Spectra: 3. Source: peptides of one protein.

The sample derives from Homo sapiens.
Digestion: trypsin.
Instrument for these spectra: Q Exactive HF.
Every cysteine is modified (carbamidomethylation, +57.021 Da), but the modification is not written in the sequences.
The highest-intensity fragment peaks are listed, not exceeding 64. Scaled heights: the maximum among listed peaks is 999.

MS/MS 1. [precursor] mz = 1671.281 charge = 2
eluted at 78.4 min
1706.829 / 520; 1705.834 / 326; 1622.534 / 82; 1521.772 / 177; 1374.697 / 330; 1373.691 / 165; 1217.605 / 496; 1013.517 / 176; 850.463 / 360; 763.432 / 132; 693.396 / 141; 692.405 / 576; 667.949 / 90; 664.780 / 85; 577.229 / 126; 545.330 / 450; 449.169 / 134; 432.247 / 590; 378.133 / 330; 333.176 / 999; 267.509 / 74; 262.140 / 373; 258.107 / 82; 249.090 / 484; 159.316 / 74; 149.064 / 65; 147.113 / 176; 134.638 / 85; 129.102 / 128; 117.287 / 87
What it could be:
  M(+15.99)TEAQEDGQSTSELIGQFGVGFYSAFLVADK (99%)
Interpreted peaks:
y1 147.113
y2 262.140
y3 333.176
y4 432.247
y5 545.330
y6 692.405
y7 763.432
y8 850.463
y9 1013.517
y11 1217.605
y13 1373.691
y16 1705.834
b2 249.090
b3 378.133
b4 449.169
b5 577.229
y1-H2O 129.102
internal-QE 258.107
y16 isotope 1706.829

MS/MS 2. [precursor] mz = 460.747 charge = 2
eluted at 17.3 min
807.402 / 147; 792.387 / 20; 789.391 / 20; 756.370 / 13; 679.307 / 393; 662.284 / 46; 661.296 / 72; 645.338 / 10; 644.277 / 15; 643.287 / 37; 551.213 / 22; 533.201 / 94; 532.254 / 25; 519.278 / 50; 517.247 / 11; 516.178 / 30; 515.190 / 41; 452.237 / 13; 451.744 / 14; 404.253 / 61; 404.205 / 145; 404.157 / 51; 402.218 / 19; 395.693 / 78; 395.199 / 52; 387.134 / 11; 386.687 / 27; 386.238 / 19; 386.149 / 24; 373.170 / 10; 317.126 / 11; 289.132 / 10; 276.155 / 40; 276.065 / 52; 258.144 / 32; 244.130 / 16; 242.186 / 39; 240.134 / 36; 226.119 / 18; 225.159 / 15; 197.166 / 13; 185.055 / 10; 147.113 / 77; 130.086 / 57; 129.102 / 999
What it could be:
  IKCDKEK (99%)
Interpreted peaks:
y1 147.113
y2 276.155
y3 404.253
y4 519.278
y5 679.307
y6 807.402
y6(2+) 404.205
b2 242.186
b3 402.218
b4 517.247
b5 645.338
y1-H2O 129.102
y1-NH3 130.086
y2-H2O 258.144
y3-H2O 386.238
y5-H2O 661.296
y5-NH3 662.284
y6-H2O 789.391
y6-H2O(2+) 395.199
y6-NH3(2+) 395.693
b2-NH3 225.159
b6-H2O 756.370
prec-H2O(2+) 451.744
prec-NH3(2+) 452.237
internal-DK 244.130
internal-CD 276.065
internal-KC 289.132
internal-DKE 373.170
internal-KCD 404.157
internal-KCDK 532.254
internal-CDKE 533.201

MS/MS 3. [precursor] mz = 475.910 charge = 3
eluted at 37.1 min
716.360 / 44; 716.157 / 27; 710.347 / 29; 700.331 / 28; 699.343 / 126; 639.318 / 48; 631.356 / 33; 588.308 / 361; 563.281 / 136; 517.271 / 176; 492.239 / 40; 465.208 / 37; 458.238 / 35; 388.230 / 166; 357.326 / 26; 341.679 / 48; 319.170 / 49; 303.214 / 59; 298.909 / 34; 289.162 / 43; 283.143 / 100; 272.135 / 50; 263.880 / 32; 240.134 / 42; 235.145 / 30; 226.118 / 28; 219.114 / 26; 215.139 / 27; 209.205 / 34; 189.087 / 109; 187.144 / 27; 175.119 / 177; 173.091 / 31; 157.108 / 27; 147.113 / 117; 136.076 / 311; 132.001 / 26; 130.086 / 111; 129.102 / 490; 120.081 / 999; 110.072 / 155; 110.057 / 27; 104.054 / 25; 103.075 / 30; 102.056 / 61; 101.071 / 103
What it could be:
  SEKFAFQAEVNR (99%)
Interpreted peaks:
y1 175.119
y2 289.162
y3 388.230
y4 517.271
y5 588.308
y6 716.360
b3(2+) 173.091
b4 492.239
b5 563.281
b6 710.347
y1-H2O 157.108
y2-NH3 272.135
y6-NH3 699.343
a2 189.087
internal-FA 219.114
imm Q 101.071
imm E 102.056
imm F 120.081

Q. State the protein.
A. Endoplasmin (HSP90B1, P14625).

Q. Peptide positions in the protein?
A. SEKFAFQAEVNR (73-84), IKCDKEK (136-142), MTEAQEDGQSTSELIGQFGVGFYSAFLVADK (178-208).

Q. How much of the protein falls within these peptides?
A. 6% of the sequence (50 out of 803 residues).